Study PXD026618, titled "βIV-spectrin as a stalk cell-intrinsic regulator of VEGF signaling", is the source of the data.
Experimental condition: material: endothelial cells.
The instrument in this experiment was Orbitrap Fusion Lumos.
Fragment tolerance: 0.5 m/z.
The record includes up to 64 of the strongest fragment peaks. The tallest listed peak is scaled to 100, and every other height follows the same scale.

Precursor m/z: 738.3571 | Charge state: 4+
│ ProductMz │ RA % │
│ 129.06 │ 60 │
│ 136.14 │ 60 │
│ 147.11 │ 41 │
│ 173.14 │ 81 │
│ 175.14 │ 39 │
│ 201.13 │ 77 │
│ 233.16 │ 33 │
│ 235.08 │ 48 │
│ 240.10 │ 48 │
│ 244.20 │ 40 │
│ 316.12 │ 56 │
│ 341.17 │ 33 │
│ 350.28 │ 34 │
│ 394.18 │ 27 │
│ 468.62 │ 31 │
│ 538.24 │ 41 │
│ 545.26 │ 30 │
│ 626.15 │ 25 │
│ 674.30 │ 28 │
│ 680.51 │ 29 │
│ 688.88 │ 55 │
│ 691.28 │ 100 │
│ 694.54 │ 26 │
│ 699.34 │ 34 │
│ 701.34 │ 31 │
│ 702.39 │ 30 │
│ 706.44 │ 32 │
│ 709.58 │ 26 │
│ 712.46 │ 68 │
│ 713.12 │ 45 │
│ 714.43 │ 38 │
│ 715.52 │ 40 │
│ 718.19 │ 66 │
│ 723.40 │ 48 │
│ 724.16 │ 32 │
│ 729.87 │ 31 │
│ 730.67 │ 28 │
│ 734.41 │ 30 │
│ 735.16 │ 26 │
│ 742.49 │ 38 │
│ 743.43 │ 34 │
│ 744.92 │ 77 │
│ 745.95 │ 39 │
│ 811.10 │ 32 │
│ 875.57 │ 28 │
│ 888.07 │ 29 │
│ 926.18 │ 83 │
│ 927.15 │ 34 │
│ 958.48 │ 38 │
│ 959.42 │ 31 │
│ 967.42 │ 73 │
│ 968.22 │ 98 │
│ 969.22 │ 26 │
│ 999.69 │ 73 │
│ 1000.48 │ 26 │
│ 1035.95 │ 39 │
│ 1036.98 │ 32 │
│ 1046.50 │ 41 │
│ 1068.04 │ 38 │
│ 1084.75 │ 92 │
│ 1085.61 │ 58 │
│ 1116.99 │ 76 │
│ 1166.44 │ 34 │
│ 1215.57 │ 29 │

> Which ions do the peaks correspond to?
- 175.14: y1 +R
- 714.43: y6
- 811.10: y13++
- 875.57: y14++ +E
- 926.18: y15++ +T
- 999.69: y16++ +M[Oxidation]
- 1068.04: y17++ +H
- 712.46: y17+++
- 1116.99: y18++ +P
- 744.92: y18+++
- 626.15: b15-H2O+++
- 136.14: imm Y

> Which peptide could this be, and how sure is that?
QQTVVYPHM[Oxidation]TEEDRYEVDQLQGLR 0.99

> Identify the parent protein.
Protein ITPRID2 (Itprid2, Q922B9), residues 981 to 1004.

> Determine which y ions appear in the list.
y1, y6, y13, y14, y15, y16, y17 and y18.

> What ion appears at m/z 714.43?
What appears at m/z 714.43 is y6, namely the last 6 residues (QLQGLR), charge 1+.